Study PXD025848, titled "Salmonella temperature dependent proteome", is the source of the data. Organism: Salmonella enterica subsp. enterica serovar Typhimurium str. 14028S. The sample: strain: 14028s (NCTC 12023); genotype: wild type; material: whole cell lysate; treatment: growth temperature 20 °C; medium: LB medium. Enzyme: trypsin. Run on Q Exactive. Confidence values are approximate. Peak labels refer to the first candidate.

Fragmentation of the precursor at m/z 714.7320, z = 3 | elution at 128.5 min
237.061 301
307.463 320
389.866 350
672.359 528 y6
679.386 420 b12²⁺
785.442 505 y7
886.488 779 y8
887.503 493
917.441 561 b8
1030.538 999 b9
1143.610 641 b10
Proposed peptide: IQDRFAEGILLTLIEEGPK
Confidence in the match: 0.90
Modified residues: none; Molecular formula: C97H160N24O30; Error: +0.4 ppm; Matched intensity: 75%; Backbone bonds with an ion: 6 of 18; Measured neutral mass: 2141.174 Da; Order not shown by the fragments: I1-G8, I14-K19